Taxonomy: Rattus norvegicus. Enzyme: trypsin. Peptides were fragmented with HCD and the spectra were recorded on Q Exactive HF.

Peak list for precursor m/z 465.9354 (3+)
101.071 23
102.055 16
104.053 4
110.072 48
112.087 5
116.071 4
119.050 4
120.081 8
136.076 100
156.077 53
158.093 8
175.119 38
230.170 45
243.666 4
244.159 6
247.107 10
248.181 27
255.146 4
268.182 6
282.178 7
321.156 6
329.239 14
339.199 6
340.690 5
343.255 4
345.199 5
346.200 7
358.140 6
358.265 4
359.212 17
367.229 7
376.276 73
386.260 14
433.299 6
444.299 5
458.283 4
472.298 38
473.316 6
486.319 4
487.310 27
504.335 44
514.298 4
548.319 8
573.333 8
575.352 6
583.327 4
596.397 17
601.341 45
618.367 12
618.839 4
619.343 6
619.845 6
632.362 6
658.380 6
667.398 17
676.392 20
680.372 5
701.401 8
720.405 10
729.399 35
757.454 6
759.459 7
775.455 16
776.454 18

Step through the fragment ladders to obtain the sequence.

Precursor m/z 465.9354 at 3+ works out to 1394.784 Da neutral mass.

Series: y; read from: C-terminus; start: water plus a proton (19.018):
y1 376.276: +357.258 = K(+229.16)
y2 504.335: +128.059 = Q
y3 667.398: +163.063 = Y
Gap from the last y ion to MH+: 728.39 = an unread stretch

Start at 1.007 (a proton) and follow the b series from the N-terminus:
b1 359.212: +358.205 = E with the terminal +229.16
b2 472.298: +113.086 = L/I
b3 601.341: +129.043 = E
b4 729.399: +128.058 = Q
Gap from the last b ion to MH+ - H2O: 648.38 = an unread stretch

We match the spectrum to [TMT6plex]-ELEQYQK[TMT6plex], calculated mass 1394.781 Da. Telling L from I takes more than these masses.

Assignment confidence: 99%
Peaks accounted for:
101.071,immonium Q
102.055,immonium E
136.076,immonium Y
230.170,intact tag
244.159,y2-NH3++
358.265,y1-H2O
359.212,b1
376.276,y1
444.299,a2
472.298,b2
487.310,y2-NH3
504.335,y2
583.327,b3-H2O
601.341,b3
667.398,y3
701.401,a4
729.399,b4